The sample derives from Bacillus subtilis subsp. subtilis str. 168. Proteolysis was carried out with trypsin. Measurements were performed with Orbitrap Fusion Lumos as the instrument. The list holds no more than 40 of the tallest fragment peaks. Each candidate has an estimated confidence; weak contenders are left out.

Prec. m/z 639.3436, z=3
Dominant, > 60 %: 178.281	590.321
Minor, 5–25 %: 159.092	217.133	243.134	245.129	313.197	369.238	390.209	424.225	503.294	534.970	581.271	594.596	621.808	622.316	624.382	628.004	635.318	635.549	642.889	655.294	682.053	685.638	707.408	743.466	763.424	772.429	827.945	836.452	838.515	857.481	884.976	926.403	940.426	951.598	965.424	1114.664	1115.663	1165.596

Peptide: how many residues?
Peptide length = 17 residues.

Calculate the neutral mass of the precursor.
From (m/z − 1.00728) × 3 we get 1915.009 Da.

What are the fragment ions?
624.382 y6; 369.238 y7^2 +L; 838.515 y8 +T; 951.598 y9 +L; 1114.664 y10 +Y; 642.889 y12^2 +AV; 707.408 y13^2 +E; 836.452 y15^2 +EE; 884.976 y16^2 +P; 590.321 y16^3; 245.129 b2 +FP; 965.424 b8; 763.424 y14-17^2; 827.945 y15-17^2; 217.133 a2; 655.294 internal PEEEAV; 1115.663 y10+i

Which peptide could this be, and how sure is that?
FPEEEAVYLTLHILGGK
ID confidence: 99%